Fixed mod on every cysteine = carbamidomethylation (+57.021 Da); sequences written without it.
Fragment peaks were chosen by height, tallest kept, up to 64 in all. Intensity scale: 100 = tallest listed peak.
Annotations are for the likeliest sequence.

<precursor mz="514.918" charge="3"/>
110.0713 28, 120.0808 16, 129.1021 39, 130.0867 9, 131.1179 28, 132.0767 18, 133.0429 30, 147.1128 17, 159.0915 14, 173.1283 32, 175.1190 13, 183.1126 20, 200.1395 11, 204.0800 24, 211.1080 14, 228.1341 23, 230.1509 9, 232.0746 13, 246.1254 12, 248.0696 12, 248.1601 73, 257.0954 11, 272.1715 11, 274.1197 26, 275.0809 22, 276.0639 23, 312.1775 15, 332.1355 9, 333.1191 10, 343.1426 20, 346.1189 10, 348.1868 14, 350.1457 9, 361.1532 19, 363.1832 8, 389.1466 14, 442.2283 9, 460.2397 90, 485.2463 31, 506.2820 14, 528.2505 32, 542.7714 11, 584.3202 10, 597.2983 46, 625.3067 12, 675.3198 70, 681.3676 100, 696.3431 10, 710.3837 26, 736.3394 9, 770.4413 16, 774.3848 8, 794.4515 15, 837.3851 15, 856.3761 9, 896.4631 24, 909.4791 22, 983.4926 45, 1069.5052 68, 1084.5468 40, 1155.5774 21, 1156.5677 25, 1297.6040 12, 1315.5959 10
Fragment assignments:
110.0713,immonium H
129.1021,y1-H2O
130.0867,y1-NH3
133.0429,immonium C(cam)
147.1128,y1
159.0915,immonium W
200.1395,a2
211.1080,b2-NH3
228.1341,b2
230.1509,y2-H2O
248.1601,y2
346.1189,int(NCA)
350.1457,int(HPD)
363.1832,y3
442.2283,y4-H2O
460.2397,y4
542.7714,y9^2
597.2983,y5
710.3837,y6
896.4631,y7
983.4926,y8
1084.5468,y9
1155.5774,y10
1297.6040,y11-H2O
1315.5959,y11
Likeliest peptide: INCATSWIHPDTK
Certainty: 0.99
Formula: C67H103N19O21S | Calculated monoisotopic mass: 1541.7297 Da | Backbone bonds with an ion: 11 of 12 | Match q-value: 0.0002 | Neutral mass: 1541.732 Da

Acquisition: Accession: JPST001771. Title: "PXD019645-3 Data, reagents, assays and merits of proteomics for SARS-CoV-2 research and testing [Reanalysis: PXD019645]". Cleavage enzyme: trypsin. Note that the instrument was Orbitrap Fusion Lumos.